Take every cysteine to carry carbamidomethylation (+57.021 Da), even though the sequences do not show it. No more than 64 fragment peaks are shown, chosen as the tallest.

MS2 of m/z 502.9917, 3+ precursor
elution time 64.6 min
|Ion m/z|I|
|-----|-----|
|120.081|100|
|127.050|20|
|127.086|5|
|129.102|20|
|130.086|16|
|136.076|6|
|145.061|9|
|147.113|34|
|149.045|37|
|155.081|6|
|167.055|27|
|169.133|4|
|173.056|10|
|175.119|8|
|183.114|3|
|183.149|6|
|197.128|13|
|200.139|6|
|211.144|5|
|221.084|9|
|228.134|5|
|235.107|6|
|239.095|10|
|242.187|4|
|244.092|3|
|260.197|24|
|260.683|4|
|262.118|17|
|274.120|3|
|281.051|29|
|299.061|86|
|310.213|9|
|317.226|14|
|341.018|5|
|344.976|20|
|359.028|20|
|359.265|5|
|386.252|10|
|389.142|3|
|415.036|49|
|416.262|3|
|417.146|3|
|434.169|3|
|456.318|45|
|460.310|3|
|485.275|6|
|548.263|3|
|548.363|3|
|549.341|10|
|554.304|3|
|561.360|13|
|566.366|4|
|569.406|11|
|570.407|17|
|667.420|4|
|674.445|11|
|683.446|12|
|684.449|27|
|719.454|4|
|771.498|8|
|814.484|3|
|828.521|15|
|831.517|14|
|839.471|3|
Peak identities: y(1) at 147.113 | y(2) at 260.197 | y(3) at 359.265 | y(4) at 460.310 | y(5) at 561.360 | y(6) at 674.445 | y(7) at 771.498 | y(7)^2+ at 386.252 | y(8) at 828.521 | b(2) at 228.134 | b(5) at 566.366 | y(1)-H2O at 129.102 | y(1)-NH3 at 130.086 | y(2)-H2O at 242.187 | b(5)-NH3 at 549.341 | a(2) at 200.139
Interpretation: QVKPLIGPLTTVLK
Reliability: confident
Lower-ranked matches: none close
Modifications: none
Calculated monoisotopic mass: 1505.9545 Da
Mass error: -0.8 ppm
Matched intensity: 21%
Cleavages seen: 10 of 13
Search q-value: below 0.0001
Protein match: Fibulin-1 (fbln1, A0A8C4I756)
Protein positions: 650-663
Species: Dicentrarchus labrax
Precursor neutral mass: 1505.953 Da
Probably mixed in: GDFNIPVIK [z=2] - b(2) at 173.056 | b(4) at 434.169 | y(4) at 456.318 | y(5) at 569.406 | y(6) at 683.446

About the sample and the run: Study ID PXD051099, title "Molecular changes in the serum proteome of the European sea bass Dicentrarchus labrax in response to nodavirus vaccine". The specimen is from Dicentrarchus labrax. The sample: material: blood serum. enzyme=trypsin. MS used: Orbitrap Exploris 480.